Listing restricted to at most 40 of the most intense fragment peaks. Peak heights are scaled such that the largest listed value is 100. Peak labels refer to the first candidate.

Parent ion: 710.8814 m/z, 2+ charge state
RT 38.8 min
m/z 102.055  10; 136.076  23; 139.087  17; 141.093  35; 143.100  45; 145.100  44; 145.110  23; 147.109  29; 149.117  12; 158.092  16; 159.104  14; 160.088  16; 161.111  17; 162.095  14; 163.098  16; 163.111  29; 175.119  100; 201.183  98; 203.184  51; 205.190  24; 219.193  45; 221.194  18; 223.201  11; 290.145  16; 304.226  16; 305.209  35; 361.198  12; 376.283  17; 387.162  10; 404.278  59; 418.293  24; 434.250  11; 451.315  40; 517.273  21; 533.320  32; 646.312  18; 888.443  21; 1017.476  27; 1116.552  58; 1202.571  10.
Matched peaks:
| m/z | ion |
|---|---|
| 102.055 | imm E |
| 158.092 | y1-NH3 |
| 175.119 | y1 |
| 290.145 | y2 |
| 305.209 | cleaved tag |
| 376.283 | a1 |
| 387.162 | y3-NH3 |
| 404.278 | b1 |
| 517.273 | y4 |
| 533.320 | b2 |
| 646.312 | y5 |
| 888.443 | y7 |
| 1017.476 | y8 |
First choice: [iTRAQ8plex]-VELQ[Deamidated]ELNDR (98%)
Monoisotopic mass: 1419.7512 Da; Precursor error: -2.1 ppm; Matched intensity: 34%; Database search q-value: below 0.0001; Precursor neutral mass: 1419.748 Da; Order not shown by the fragments: L3-Q4, L6-N7

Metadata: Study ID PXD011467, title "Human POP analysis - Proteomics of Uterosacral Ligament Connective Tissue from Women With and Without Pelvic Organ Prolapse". Organism(s): Homo sapiens. Sample details: material: uterosacral ligament connective tissue. Protease: trypsin. The instrument in this experiment was Q Exactive.